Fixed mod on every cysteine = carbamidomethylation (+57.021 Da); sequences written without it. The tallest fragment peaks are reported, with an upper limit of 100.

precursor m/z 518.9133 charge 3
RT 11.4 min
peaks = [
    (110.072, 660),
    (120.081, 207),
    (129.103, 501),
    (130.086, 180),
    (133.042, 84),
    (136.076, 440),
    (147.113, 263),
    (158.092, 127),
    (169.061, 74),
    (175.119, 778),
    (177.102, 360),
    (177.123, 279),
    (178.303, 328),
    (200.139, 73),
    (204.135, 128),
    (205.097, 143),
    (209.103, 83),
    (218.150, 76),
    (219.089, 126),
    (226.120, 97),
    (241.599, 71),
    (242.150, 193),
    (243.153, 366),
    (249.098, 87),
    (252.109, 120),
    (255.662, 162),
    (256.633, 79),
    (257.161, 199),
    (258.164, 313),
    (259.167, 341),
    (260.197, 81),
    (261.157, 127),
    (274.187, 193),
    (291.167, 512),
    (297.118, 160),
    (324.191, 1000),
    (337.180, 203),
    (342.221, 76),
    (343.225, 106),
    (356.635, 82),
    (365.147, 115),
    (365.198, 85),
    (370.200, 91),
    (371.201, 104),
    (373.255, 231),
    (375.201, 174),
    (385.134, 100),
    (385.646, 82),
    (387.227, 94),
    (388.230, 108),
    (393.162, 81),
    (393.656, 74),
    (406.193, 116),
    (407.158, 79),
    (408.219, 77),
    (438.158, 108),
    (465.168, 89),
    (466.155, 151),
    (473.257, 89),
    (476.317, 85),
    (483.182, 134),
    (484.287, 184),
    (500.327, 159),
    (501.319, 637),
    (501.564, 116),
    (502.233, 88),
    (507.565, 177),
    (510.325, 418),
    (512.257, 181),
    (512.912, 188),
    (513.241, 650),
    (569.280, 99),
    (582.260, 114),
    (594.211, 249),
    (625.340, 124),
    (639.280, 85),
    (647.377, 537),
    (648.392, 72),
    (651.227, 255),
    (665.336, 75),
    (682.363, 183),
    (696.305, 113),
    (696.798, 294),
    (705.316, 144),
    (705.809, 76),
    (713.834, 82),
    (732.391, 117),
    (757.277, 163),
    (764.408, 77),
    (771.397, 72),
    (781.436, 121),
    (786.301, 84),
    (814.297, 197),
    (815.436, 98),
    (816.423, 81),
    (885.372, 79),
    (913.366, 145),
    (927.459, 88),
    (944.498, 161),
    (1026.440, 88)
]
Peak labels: no ion series assigned
Call: no confident match

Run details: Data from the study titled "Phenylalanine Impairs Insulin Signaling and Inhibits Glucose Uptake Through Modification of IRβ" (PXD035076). Origin (species): Homo sapiens. Experimental condition: strain: HepG2; material: cells; genotype: ectopic expression of FLAG-tagged insulin receptor; extract: anti-FLAG immunoprecipitation of insulin receptor, on-bead trypsin digest. Cleaved with trypsin. Instrument: Orbitrap Fusion Lumos; fragmentation: HCD.